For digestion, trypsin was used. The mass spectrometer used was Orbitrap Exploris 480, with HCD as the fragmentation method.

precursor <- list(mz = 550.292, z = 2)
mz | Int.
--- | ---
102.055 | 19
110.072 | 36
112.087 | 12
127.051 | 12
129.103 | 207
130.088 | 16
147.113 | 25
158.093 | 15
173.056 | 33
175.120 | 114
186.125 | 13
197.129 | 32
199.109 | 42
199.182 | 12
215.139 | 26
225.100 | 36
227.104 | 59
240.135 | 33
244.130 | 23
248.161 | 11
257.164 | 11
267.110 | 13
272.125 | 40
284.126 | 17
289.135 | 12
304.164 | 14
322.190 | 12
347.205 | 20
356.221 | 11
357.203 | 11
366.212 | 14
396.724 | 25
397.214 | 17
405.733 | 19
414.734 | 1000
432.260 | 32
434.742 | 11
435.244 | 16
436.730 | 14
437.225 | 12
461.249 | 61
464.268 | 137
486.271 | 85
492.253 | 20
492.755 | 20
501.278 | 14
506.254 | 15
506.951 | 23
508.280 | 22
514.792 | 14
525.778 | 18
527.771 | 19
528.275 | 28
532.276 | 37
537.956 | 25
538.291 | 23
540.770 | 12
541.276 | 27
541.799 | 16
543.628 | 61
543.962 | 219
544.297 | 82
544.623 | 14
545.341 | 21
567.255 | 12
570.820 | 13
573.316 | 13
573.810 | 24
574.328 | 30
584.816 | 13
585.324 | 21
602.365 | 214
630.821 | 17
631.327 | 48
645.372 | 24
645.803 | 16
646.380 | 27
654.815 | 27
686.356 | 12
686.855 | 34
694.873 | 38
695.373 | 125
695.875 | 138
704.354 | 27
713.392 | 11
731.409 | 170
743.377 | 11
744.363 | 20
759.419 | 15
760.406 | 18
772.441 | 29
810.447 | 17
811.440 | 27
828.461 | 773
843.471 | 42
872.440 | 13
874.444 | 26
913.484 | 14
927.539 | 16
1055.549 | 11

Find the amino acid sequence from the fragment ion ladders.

The precursor at m/z 550.292, charge 2+, has a neutral mass of 1098.569 Da.

We read the y series from the C-terminus, starting from water plus a proton (19.018):
y1 175.120: +156.102 = R
y2 304.164: +129.044 = E
y3 432.260: +128.096 = K
y4 545.341: +113.081 = L/I
y5 602.365: +57.024 = G
y6 731.409: +129.044 = E
y7 828.461: +97.052 = P
Mass difference, last y ion to MH+: 271.12 = a gap, perhaps D + R

b series read N-terminus first; origin at a proton (1.007):
b2 173.056: +172.049 = a gap, perhaps D + G
b3 272.125: +99.069 = V

These singly charged ions give only part of the sequence: [gap 172.049]VPEGLKER. Each L may be isoleucine.

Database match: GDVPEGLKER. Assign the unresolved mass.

Gap 172.049 -> GD (172.048)
The peptide's calculated mass is 1098.567 Da.

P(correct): 0.99
Marked peaks:
175.120	y1
304.164	y2
432.260	y3
545.341	y4
602.365	y5
731.409	y6
366.212	y6++
828.461	y7
414.734	y7++
464.268	y8++
173.056	b2
272.125	b3
158.093	y1-NH3
713.392	y6-H2O
357.203	y6-H2O++
810.447	y7-H2O
811.440	y7-NH3
405.733	y7-H2O++
244.130	a3
197.129	int VP
199.109	int PE-CO
227.104	int PE
284.126	int PEG
102.055	imm. E
112.087	imm. R-NH3